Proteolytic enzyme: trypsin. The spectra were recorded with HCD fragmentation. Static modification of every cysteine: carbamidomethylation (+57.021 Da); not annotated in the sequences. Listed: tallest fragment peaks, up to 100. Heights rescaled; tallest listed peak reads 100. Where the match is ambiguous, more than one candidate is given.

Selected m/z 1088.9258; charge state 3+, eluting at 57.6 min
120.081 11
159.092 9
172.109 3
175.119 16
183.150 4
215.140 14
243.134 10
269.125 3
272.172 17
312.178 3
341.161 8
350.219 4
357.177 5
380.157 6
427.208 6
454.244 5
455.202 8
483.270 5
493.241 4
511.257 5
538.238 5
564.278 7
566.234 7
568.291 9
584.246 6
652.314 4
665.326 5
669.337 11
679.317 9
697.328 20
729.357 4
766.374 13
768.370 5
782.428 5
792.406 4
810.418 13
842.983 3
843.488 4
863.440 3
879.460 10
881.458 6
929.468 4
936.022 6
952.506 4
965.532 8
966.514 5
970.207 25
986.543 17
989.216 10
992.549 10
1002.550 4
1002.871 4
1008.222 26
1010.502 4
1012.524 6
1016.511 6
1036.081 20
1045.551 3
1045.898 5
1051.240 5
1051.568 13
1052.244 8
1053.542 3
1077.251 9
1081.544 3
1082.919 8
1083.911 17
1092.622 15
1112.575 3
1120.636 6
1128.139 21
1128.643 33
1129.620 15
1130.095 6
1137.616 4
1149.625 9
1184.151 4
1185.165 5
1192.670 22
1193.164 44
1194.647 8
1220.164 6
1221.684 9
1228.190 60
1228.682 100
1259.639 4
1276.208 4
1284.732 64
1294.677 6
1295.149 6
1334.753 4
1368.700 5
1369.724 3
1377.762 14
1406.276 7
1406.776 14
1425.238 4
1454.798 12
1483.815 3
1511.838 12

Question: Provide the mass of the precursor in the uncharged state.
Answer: 3263.756 Da, which is the difference m/z − 1.00728 multiplied by 3.

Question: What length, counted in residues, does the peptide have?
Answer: Number of residues: 29.

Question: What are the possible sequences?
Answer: LEGGPGWLAEAIVTWRGHLTKLLTTPYER
Confidence in the match: 0.99

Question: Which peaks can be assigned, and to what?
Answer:
159.092	W immonium
175.119	y1
215.140	a2
243.134	b2
269.125	int(GGPG)
341.161	int(PGW)
357.177	b4
454.244	int(PGWL)
493.241	b6-H2O
511.257	b6
564.278	y4
665.326	y5
669.337	a7
679.317	b7-H2O
697.328	b7
766.374	y6
782.428	a8
792.406	b8-H2O
810.418	b8
842.983	y14^2+
843.488	y14^2+ 13C
863.440	b9-H2O
879.460	y7
881.458	b9
936.022	y15^2+
986.543	y16^2+
989.216	y26^3+
992.549	y8
1008.222	y27^3+
1010.502	b10
1036.081	y17^2+
1053.542	a11
1081.544	b11
1082.919	p-H2O^3+
1092.622	y18^2+
1120.636	y9
1128.139	y19^2+
1128.643	y19^2+ 13C
1184.151	y20-NH3^2+
1185.165	b22-NH3^2+
1192.670	y20^2+
1193.164	y20^2+ 13C
1221.684	y10
1228.190	y21^2+
1228.682	y21^2+ 13C
1276.208	y22-NH3^2+
1284.732	y22^2+
1334.753	y11
1377.762	y23^2+
1406.276	y24^2+
1406.776	y24^2+ 13C
1454.798	y25^2+
1511.838	y27^2+